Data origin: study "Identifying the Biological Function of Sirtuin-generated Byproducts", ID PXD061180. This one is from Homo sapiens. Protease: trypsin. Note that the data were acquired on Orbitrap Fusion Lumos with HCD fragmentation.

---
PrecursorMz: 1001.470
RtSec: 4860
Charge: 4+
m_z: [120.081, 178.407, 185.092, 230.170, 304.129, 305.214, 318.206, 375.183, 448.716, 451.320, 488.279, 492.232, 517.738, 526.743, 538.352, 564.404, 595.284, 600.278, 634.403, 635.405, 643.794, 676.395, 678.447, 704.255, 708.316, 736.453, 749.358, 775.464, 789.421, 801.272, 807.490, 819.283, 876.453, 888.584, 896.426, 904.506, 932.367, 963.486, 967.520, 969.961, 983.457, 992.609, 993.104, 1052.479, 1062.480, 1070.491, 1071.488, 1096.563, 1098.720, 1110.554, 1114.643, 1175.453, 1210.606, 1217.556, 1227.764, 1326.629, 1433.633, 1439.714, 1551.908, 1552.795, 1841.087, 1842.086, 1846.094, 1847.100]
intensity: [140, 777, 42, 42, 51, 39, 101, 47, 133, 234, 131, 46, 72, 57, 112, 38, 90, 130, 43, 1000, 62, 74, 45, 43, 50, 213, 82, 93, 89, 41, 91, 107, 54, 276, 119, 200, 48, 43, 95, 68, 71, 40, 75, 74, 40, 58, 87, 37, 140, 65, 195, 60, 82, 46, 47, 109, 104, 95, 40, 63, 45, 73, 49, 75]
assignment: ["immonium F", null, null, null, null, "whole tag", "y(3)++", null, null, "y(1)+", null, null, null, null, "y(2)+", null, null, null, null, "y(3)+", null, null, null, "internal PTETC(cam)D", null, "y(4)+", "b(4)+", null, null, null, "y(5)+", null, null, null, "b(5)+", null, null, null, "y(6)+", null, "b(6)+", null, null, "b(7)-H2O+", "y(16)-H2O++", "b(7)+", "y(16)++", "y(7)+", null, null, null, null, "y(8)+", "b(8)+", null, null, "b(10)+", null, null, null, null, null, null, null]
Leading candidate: (tmtpro)-C(cam)NP(ox)GFSSFSEIITTPTETC(cam)DDINEC(cam)ATPSK(tmtpro)
ID confidence: 45%
Lower-ranked matches: something else (prob. 55%)
Measured neutral mass: 4001.851 Da